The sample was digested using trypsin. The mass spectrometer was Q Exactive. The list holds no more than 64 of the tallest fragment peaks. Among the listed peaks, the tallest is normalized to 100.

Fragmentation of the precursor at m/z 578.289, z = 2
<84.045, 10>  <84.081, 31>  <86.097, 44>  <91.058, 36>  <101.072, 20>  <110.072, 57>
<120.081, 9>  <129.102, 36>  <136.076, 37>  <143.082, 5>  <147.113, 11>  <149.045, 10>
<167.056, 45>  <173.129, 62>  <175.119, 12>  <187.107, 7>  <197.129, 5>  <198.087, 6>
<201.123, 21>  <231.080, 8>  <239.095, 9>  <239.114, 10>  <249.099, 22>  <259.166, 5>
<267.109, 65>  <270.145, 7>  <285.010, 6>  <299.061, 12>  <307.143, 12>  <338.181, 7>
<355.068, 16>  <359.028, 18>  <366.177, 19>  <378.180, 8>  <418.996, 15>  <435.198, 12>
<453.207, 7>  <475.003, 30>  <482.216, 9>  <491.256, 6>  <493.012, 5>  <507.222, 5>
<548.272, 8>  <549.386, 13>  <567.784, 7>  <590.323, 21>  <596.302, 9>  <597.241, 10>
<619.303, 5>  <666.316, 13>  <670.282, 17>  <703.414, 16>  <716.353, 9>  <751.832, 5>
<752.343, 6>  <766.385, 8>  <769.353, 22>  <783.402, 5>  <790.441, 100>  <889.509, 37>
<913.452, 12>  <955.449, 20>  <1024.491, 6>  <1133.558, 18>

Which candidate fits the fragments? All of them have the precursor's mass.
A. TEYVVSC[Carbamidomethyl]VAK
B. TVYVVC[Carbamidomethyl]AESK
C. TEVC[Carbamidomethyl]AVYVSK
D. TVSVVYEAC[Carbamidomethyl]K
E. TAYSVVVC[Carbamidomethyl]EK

D = TVSVVYEAC[Carbamidomethyl]K.

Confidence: 99%
Fragment ions: 173.129: a2, 136.076: Y immonium, 129.102: y1-H2O, 84.081: K-NH3 immonium, 769.353: y6, 201.123: b2, 955.449: y8, 670.282: y5, 307.143: y2, 147.113: y1, 84.045: E-H2O immonium, 378.180: y3, 270.145: b3-H2O, 507.222: y4